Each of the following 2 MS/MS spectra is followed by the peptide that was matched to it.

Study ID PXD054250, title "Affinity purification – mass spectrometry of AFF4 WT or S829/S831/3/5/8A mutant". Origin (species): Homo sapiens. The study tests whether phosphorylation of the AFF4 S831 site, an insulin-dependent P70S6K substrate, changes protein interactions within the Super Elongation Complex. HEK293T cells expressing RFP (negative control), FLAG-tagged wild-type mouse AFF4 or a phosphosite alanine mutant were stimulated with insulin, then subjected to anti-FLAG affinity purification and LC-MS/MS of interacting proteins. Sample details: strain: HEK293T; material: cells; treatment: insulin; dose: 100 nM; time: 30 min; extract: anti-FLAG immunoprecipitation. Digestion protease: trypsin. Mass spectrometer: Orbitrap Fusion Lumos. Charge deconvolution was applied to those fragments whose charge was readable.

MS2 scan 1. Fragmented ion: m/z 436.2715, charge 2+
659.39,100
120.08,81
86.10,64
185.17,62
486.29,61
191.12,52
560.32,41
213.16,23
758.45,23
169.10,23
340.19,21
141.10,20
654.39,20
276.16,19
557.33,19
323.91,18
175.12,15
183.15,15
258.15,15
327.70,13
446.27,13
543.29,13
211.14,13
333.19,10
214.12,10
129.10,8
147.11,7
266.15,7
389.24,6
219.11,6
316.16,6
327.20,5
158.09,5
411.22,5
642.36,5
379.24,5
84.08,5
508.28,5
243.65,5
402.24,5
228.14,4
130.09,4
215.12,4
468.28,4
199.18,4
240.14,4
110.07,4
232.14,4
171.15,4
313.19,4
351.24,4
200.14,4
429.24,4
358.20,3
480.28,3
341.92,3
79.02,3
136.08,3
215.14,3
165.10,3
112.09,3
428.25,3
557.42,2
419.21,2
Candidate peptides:
#1 IVVNLTGR [near certain]
Explained intensity: 46%
Taxon: Homo sapiens
Neutral mass: 870.528 Da
Fragment ions:
immonium L/I 86.10
immonium R-17 112.09
y1-17 158.09
y1 175.12
a2 185.17
int. NL-28 200.14
b2 213.16
int. VN 214.12
y2-17 215.12
int. LT 215.14
int. NL 228.14
y2 232.14
int. VVN 313.19
y3-17 316.16
int. VNL 327.20
y3 333.19
int. VNLT 428.25
y4-17 429.24
y4 446.27
y5-17 543.29
y5 560.32
y6-17 642.36
y6 659.39
y7 758.45

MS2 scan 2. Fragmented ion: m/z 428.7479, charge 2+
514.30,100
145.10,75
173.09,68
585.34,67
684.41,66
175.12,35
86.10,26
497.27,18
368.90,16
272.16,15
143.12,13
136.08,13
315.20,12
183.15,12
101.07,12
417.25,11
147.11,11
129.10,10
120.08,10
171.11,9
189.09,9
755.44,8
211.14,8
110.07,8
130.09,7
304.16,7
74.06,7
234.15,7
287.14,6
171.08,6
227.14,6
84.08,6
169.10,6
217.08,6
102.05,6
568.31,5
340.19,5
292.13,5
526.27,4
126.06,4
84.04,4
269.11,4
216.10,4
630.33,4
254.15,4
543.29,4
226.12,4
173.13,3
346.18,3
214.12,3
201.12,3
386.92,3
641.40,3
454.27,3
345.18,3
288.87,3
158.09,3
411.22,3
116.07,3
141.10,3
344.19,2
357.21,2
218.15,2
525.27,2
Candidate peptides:
#1 TAVAPIER [near certain]
Explained intensity: 74%
Neutral mass: 855.481 Da
Fragment ions:
a1 74.06
immonium E-18 84.04
immonium L/I 86.10
immonium E 102.05
int. AP-28 141.10
int. AV-28 143.12
a2 145.10
y1-17 158.09
int. AP 169.10
int. AV 171.11
b2 173.09
y1 175.12
int. PI-28 183.15
int. PI 211.14
b3-18 254.15
b3 272.16
y2-17 287.14
y2 304.16
int. PIE 340.19
int. APIE 411.22
y3 417.25
y4-17 497.27
y4 514.30
y5-17 568.31
y5 585.34
y6 684.41
y7 755.44